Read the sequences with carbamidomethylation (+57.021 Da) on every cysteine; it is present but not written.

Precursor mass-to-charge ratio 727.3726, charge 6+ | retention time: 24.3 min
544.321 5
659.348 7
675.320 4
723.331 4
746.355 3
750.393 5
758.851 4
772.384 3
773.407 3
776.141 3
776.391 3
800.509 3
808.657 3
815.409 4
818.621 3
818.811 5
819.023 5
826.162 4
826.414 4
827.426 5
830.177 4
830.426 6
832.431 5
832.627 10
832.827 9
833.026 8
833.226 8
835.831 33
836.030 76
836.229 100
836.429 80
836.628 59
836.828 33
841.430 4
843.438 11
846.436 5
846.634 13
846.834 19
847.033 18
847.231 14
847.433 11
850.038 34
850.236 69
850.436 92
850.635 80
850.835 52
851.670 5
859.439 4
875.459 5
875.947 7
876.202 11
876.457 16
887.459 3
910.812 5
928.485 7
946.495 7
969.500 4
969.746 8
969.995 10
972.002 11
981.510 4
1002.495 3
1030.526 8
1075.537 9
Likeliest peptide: IASGRPYNPSMSRPDAWGVTK(+28.03)GAAELMQQK(+28.03)EATTEQQLR - 0.30
Ions assigned: y9 1075.54, y18++ 1030.53, y8 946.50, y8-H2O 928.49, y7 875.46, y4 544.32, y24+++ 910.81, b8 859.44, b8-H2O 841.43, y26+++ 981.51

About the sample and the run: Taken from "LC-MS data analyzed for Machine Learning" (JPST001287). The sample was sourced from Mus musculus. Recorded for this sample: strain: C57BL/6; material: liver; health: healthy adult male; extract: tryptic and Lys-C peptides; mix: light and heavy dimethyl-labelled liver digest 1:1. Proteolytic enzyme: trypsin. Spectra were acquired on Q Exactive.